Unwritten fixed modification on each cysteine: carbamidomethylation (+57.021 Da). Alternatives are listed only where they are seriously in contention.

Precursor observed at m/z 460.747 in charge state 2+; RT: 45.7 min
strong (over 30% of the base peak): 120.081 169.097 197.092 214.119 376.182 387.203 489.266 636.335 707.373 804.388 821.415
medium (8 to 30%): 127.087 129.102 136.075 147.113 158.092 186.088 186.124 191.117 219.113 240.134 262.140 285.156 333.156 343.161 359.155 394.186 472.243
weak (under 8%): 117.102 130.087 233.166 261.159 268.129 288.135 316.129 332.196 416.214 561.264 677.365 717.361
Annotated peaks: y1 = 147.113, y2 = 262.140, y3 = 376.182, y4 = 489.266, y5 = 636.335, y6 = 707.373, y7 = 821.415, b2 = 214.119, b3 = 285.156, y1-H2O = 129.102, y1-NH3 = 130.087, y3-NH3 = 359.155, y4-NH3 = 472.243, y7-NH3 = 804.388, b2-NH3 = 197.092, b3-NH3 = 268.129, a2 = 186.124, int. NA-CO = 158.092, int. NA = 186.088, int. AF-CO = 191.117, int. AF = 219.113, int. FL-CO = 233.166, int. FL = 261.159, int. AFL = 332.196, int. NAF = 333.156, int. LND = 343.161, immonium F = 120.081
Interpretation: VNAFLNDK (confident, 99%)
PTMs: none
Formula: C41H65N11O13
Monoisotopic mass: 919.4763 Da
Bond coverage: 7 of 7
Protein match: Translation elongation factor EF1B beta/delta subunit guanine nucleotide exchange domain-containing protein (RvY_12384-1, A0A1D1VNJ5)
Organism: Ramazzottius varieornatus
Order taken from the database: none

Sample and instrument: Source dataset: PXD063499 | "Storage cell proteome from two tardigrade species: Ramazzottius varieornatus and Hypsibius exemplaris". Species listed for the study: Ramazzottius varieornatus and Hypsibius exemplaris. Experimental condition: material: storage cells; treatment: starved 48 h. Digestion enzyme: trypsin. Mass spectrometer: Orbitrap Exploris 480. Fragmentation method: HCD.